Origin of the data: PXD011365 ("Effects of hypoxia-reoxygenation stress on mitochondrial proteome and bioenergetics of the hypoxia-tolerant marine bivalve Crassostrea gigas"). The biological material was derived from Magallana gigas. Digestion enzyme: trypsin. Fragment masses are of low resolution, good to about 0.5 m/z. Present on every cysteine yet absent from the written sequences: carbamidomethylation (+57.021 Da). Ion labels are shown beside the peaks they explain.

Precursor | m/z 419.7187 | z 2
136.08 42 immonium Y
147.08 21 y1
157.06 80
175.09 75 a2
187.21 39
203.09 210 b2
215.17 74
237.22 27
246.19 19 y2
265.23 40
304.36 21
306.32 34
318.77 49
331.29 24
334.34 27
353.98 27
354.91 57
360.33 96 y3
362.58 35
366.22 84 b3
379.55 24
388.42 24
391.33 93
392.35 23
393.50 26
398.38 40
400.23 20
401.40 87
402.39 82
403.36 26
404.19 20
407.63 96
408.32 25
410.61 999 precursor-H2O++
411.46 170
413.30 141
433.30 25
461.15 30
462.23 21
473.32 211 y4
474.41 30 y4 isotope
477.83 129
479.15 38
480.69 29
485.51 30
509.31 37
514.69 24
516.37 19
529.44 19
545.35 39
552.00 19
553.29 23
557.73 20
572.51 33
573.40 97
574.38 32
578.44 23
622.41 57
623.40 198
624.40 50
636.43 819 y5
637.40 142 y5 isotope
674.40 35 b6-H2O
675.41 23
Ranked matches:
1. SDYINVK (highly likely, 95%)
Formula: C37H59N9O13 | Theoretical neutral mass: 837.4232 Da | Precursor error: -0.5 ppm | Matched intensity: 53% | Cleavages seen: 5 of 6 | Stretches of unproven order: S1-D2